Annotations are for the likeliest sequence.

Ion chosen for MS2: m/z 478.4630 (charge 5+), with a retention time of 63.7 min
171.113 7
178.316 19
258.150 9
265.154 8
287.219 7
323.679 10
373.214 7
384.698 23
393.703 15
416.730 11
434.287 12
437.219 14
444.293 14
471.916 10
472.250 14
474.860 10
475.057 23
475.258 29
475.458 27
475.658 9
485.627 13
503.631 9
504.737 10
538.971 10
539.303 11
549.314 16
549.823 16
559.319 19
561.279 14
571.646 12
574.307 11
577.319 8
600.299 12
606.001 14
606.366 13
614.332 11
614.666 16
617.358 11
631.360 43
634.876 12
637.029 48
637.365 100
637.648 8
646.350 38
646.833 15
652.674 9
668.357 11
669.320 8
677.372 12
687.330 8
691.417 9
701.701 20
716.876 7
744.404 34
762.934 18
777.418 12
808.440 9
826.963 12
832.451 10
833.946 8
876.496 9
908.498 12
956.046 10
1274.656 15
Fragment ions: {"485.63": "y14^3", "538.97": "y15^3", "574.31": "z5", "549.82": "z10^2", "606.37": "z11^2", "634.88": "z12^2", "691.42": "z13^2", "571.65": "z16^3", "614.33": "z17^3", "652.67": "z18^3", "287.22": "c2", "434.29": "c3", "549.31": "c4", "677.37": "c5", "504.74": "c8^2", "561.28": "c9^2", "808.44": "c14^2", "908.50": "c16^2", "606.00": "c16^3", "701.70": "c19^3", "744.40": "c20^3", "474.86": "precursor-18^5", "475.06": "precursor-17^5", "475.26": "precursor-17^5 iso1", "475.46": "precursor-17^5 iso2", "475.66": "precursor-17^5 iso3", "539.30": "y15^3 iso1", "614.67": "z17^3 iso1"}
Interpretation: IRFDQNC[+57.0215]GIGIKPVSLEGTKR
Assignment confidence: almost certain
Modified residues: carbamidomethylation on C7; Calculated monoisotopic mass: 2387.2743 Da; Matched intensity: 40%; Bonds covered: 14 of 20; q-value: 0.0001

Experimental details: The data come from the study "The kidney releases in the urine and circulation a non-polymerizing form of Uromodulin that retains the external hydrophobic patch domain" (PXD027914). Sample conditions: organism: Homo sapiens; method: Orbitrap Fusion Lumos, trypsin digest, EThcD. Protein digestion was performed with trypsin. Peptides were fragmented with EThcD.